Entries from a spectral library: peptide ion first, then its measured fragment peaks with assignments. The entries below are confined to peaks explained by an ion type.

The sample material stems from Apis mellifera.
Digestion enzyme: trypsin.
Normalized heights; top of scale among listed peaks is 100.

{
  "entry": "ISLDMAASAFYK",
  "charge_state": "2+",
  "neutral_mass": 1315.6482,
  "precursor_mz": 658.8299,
  "productMz": [86.097, 129.102, 136.077, 173.131, 183.114, 316.151, 318.106, 389.148, 440.220, 457.244, 528.282, 615.317, 686.342, 757.384, 1003.470, 1203.583],
  "i": [100, 16, 7, 22, 6, 8, 6, 6, 14, 11, 12, 9, 20, 18, 9, 16],
  "ann": ["immonium L/I", "y1-H2O", "immonium Y", "a2", "b2-H2O", "int SLD", "int DMA", "int DMAA", "y3-NH3", "y3", "y4", "y5", "y6", "y7", "y9", "y11"]
}
Estimated probability: 99%

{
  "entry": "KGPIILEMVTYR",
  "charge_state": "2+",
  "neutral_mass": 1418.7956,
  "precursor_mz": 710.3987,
  "productMz": [72.083, 84.081, 86.097, 175.123, 324.233, 368.269, 396.264, 509.353, 669.334, 798.373, 911.466, 1024.552, 1234.652, 1291.691],
  "i": [26, 73, 35, 28, 13, 12, 23, 11, 26, 21, 100, 40, 10, 25],
  "ann": ["immonium V", "immonium K-NH3", "immonium L/I", "y1", "int PII", "a4", "b4", "b5", "y5", "y6", "y7", "y8", "y10", "y11"]
}
Estimated probability: 99%

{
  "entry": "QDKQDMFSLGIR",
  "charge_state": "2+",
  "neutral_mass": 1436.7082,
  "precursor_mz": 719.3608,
  "productMz": [84.081, 175.119, 226.085, 345.221, 354.172, 355.158, 372.180, 458.307, 483.216, 524.760, 545.341, 589.315, 597.815, 692.412, 710.353, 710.854, 823.449, 824.440, 875.362, 938.474, 1049.516, 1066.552],
  "i": [20, 26, 29, 10, 19, 17, 17, 22, 18, 9, 27, 9, 23, 17, 69, 100, 51, 9, 7, 47, 14, 50],
  "ann": ["immonium K-NH3", "y1", "b2-H2O", "y3", "b3-H2O", "b3-NH3", "b3", "y4", "b4-NH3", "y9-H2O++", "y5", "y10-NH3++", "y10++", "y6", "prec-H2O++", "prec-NH3++", "y7", "y7 iso1", "b7-H2O", "y8", "y9-NH3", "y9"]
}
Estimated probability: 99%